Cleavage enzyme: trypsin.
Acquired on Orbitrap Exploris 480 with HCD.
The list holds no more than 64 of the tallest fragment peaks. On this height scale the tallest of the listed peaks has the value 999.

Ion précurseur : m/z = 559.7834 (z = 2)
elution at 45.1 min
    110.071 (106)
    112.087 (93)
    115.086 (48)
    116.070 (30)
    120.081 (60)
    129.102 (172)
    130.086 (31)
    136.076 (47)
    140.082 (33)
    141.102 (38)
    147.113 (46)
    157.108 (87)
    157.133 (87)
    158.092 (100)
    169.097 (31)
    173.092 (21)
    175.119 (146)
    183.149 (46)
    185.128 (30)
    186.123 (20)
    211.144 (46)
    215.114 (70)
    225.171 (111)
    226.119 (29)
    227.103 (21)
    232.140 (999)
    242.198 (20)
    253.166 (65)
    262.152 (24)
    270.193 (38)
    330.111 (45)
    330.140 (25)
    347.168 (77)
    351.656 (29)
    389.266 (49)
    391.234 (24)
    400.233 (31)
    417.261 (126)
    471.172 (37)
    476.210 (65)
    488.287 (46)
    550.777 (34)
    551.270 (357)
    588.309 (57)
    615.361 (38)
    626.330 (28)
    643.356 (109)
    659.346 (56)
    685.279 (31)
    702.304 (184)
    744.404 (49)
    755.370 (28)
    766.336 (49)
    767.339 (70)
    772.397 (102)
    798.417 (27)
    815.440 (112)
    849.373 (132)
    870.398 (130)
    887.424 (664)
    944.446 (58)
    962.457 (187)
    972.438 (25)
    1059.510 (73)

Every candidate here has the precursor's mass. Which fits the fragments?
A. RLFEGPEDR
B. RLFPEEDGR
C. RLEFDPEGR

Option B.

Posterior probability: 99%
Marked peaks:
112.09  Imm-R-NH3
120.08  Imm-F
157.11  y1-H2O
158.09  y1-NH3
175.12  y1
215.11  y2-NH3
227.10  internal-PE
232.14  y2
242.20  a2
253.17  b2-NH3
270.19  b2
330.14  y3-NH3
347.17  y3
351.66  y6++
389.27  a3
400.23  b3-NH3
417.26  b3
471.17  internal-PEED
476.21  y4
550.78  parent-H2O++
551.27  parent-NH3++
615.36  a5
626.33  b5-NH3
643.36  b5
685.28  y6-NH3
702.30  y6
744.40  a6
755.37  b6-NH3
772.40  b6
849.37  y7
870.40  b7-NH3
887.42  b7
944.45  b8
962.46  y8